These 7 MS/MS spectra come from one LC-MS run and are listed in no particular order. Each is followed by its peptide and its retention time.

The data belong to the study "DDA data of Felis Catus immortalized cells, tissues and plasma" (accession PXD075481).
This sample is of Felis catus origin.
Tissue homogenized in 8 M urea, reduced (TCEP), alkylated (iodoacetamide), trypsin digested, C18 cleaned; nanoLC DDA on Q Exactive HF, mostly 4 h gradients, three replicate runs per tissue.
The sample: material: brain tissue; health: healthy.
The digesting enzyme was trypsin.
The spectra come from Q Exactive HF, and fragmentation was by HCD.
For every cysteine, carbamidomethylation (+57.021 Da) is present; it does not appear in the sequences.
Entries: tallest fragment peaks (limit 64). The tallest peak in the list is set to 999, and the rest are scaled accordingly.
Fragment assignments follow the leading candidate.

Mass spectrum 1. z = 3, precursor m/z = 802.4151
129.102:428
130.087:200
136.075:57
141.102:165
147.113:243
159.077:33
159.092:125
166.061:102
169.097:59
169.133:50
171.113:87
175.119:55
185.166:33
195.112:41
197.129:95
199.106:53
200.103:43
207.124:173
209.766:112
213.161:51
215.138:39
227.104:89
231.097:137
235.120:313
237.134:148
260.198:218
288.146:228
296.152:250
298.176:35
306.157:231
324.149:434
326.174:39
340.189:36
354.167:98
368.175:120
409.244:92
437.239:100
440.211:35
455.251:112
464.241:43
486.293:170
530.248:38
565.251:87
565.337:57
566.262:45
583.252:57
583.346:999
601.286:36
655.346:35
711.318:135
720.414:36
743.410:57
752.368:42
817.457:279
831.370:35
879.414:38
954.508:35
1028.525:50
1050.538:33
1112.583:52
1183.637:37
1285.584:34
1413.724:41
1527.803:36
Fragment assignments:
  129.10 y1-H2O
  130.09 y1-NH3
  141.10 a2
  147.11 y1
  159.08 SA internal
  159.09 Imm-W
  169.10 b2
  195.11 PP internal
  197.13 LT-H2O internal
  199.11 PE-CO internal
  200.10 AQ internal
  207.12 PH-CO internal
  215.14 LT internal
  227.10 PE internal
  231.10 TE internal
  235.12 PH internal
  260.20 y2
  288.15 b3-H2O
  296.15 HW-CO internal
  306.16 b3
  324.15 HW internal
  340.19 PEI internal
  437.24 PPEI internal
  440.21 b8(2+)
  486.29 y4
  565.34 y5-H2O
  583.35 y5
  720.41 y6
  817.46 y7
  879.41 b8
  954.51 y8
  1050.54 y19(2+)
  1112.58 y10
  1183.64 y11
  1413.72 y13
Plausible peptides:
  APHWTSAQLTEASAHPHPPEIK (0.99)
RT (min): 53.9

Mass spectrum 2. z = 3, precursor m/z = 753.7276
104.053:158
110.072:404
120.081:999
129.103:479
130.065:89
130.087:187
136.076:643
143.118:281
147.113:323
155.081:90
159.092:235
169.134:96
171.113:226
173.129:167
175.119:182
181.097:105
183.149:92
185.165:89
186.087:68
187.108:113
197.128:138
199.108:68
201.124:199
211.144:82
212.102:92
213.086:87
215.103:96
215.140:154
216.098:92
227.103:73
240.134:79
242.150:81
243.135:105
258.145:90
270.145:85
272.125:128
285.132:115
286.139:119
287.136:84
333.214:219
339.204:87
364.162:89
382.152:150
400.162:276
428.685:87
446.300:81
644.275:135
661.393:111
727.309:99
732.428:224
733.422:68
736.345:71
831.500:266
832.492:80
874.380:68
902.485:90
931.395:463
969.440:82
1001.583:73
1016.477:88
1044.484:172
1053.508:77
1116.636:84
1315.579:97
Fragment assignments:
  110.07 Imm-H
  120.08 Imm-F
  129.10 y1-H2O
  130.09 y1-NH3
  143.12 GI-CO internal
  147.11 y1
  171.11 GI internal
  173.13 LS-CO internal
  186.09 AN internal
  187.11 SV internal
  201.12 LS internal
  213.09 DP internal
  215.10 VD internal
  215.14 y4-NH3(2+)
  216.10 NT internal
  272.13 VDG internal
  285.13 b2
  286.14 DGI internal
  287.14 ANT internal
  333.21 y3
  364.16 b6-H2O(2+)
  382.15 b3-H2O
  400.16 b3
  428.69 b7-H2O(2+)
  446.30 y4
  644.28 b5
  661.39 y6
  727.31 b6-H2O
  732.43 y7
  831.50 y8
  874.38 b7
  931.40 b8
  1001.58 y10
  1044.48 b9
  1116.64 y11
  1315.58 b12
Plausible peptides:
  HFDPFTEGIVDGIVANTLSVK (0.99)
RT (min): 135.0

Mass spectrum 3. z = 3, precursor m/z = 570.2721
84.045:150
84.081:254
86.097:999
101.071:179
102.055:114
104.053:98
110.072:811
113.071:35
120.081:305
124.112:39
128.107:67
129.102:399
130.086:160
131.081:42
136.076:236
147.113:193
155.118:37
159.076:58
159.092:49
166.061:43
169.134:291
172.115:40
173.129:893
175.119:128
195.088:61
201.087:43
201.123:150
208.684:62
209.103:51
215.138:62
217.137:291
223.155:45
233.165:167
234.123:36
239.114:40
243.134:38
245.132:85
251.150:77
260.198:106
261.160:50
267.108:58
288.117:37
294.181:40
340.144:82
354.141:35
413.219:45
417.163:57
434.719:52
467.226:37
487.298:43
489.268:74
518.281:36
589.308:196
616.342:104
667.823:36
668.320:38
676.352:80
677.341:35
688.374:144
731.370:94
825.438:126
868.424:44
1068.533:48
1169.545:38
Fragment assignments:
  84.05 Imm-E-H2O
  84.08 Imm-K-NH3
  86.10 Imm-L/I
  102.06 Imm-E
  104.05 Imm-M
  110.07 Imm-H
  129.10 y1-H2O
  130.09 y1-NH3
  131.08 SA-CO internal
  136.08 Imm-Y
  147.11 y1
  159.08 SA internal
  173.13 a2
  195.09 HG internal
  201.09 AE internal
  201.12 b2
  209.10 AH internal
  215.14 EL-CO internal
  243.13 EL internal
  260.20 y2
  288.12 SAE internal
  340.14 MAH internal
  417.16 SAEE internal
  518.28 y4
  676.35 y6
  1169.55 y10
Plausible peptides:
  TVMAHGCYLSAEELK (0.99)
RT (min): 51.4

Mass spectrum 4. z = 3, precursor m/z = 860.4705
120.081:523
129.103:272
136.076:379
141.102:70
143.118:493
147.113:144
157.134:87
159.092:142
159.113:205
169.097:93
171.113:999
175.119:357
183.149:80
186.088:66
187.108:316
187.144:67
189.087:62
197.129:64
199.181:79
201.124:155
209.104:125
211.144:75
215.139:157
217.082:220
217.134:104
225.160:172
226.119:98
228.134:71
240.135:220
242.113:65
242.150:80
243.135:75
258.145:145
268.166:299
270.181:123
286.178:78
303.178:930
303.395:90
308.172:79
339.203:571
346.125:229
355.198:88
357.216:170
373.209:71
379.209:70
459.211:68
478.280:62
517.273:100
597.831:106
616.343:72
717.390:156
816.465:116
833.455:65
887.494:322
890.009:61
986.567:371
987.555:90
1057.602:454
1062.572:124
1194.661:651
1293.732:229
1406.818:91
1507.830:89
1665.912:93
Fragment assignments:
  143.12 a2
  159.11 VS-CO internal
  169.10 VS-H2O internal
  171.11 b2
  175.12 y1
  187.11 VS internal
  187.14 TL-CO internal
  189.09 SE-CO internal
  197.13 TL-H2O internal
  201.12 VT internal
  209.10 HA internal
  215.14 TL internal
  217.08 SE internal
  240.14 AVS-H2O internal
  242.15 AVA internal
  243.14 EL internal
  258.15 AVS internal
  268.17 VSV-H2O internal
  270.18 b3
  286.18 VSV internal
  303.18 y3
  308.17 VHA internal
  339.20 b4-H2O
  346.13 SEE internal
  357.22 b4
  373.21 VSVS internal
  379.21 HAVA internal
  459.21 SEEL internal
  517.27 y5
  597.83 y12(2+)
  616.34 y6
  717.39 y7
  816.47 y8
  887.49 y9
  890.01 y18(2+)
  986.57 y10
  1057.60 y11
  1062.57 y21(2+)
  1194.66 y12
  1293.73 y13
  1406.82 y14
  1665.91 y17
Plausible peptides:
  VAVSVSEELGTTLVHAVAVTVVDGAR (0.99)
RT (min): 160.6

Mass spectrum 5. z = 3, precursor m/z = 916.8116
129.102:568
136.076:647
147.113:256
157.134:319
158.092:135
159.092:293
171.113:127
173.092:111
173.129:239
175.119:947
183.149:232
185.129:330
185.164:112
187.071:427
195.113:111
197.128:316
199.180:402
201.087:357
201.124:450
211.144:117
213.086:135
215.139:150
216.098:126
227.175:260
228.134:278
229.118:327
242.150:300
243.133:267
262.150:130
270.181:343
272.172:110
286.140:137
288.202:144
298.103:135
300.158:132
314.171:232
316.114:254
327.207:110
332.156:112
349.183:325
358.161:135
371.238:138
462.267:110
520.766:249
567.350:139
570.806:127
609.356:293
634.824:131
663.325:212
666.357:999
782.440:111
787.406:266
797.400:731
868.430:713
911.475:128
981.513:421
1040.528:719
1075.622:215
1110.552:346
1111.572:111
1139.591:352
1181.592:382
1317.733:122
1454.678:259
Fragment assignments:
  157.13 LA-CO internal
  158.09 y1-NH3
  173.09 AE-CO internal
  173.13 TV-CO internal
  175.12 y1
  185.13 LA internal
  187.07 EG internal
  197.13 b2
  201.09 AE internal
  201.12 TV internal
  215.14 EL-CO internal
  216.10 SQ internal
  229.12 EV internal
  243.13 EL internal
  262.15 y2
  286.14 VEG internal
  298.10 EGE-H2O internal
  314.17 ELA internal
  316.11 EGE internal
  332.16 y3-NH3
  349.18 y3
  358.16 EEV internal
  462.27 y4
  567.35 b6
  666.36 y6
  782.44 b8
  797.40 y7
  868.43 y8
  911.48 b9
  981.51 y9
  1040.53 b10
  1110.55 y10
  1139.59 b11
  1181.59 y11
  1454.68 b14
Plausible peptides:
  VPGTVLSQEEVEGELAELAMGFLSSR (0.98)
RT (min): 199.8

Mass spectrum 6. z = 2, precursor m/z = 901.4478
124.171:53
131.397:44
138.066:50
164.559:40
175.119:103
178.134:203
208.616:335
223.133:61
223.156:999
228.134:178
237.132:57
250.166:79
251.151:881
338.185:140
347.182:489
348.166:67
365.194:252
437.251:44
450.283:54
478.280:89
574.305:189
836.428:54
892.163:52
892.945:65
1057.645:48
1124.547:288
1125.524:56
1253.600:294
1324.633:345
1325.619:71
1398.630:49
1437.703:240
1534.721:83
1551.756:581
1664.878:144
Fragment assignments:
  175.12 y1
  223.16 a2
  228.13 LN internal
  251.15 b2
  338.19 y2
  347.18 b3-H2O
  348.17 b3-NH3
  365.19 b3
  437.25 y3
  450.28 a4
  478.28 b4
  574.31 y4
  836.43 y6
  892.95 p-NH3(2+)
  1124.55 y9
  1253.60 y10
  1324.63 y11
  1437.70 y12
  1534.72 y13-NH3
  1551.76 y13
Plausible peptides:
  HLNLAENSSYVHVYR (0.99)
RT (min): 50.2

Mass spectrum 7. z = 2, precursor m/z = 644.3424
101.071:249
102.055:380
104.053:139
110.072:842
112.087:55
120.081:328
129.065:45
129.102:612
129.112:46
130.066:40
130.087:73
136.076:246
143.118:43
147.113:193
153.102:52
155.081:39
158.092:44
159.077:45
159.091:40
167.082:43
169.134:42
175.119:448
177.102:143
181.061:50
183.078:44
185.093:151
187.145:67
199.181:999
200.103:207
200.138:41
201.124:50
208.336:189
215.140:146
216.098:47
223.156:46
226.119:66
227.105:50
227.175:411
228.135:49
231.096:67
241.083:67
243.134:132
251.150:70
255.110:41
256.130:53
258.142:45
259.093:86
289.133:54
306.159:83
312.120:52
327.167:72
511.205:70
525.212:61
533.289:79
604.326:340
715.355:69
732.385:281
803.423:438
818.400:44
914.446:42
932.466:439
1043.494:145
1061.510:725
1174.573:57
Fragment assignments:
  101.07 Imm-Q
  102.06 Imm-E
  104.05 Imm-M
  112.09 Imm-R-NH3
  129.11 Imm-R
  158.09 y1-NH3
  175.12 y1
  199.18 a2
  200.10 AQ internal
  200.14 NI-CO internal
  215.14 LE-CO internal
  227.18 b2
  228.14 NI internal
  241.08 EE-H2O internal
  243.13 LE internal
  259.09 EE internal
  289.13 y2-NH3
  306.16 y2
  533.29 y4
  604.33 y5
  715.36 y6-NH3
  732.39 y6
  803.42 y7
  914.45 y8-H2O
  932.47 y8
  1043.49 y9-H2O
  1061.51 y9
Plausible peptides:
  LLEEAQANIMR (0.99)
RT (min): 51.8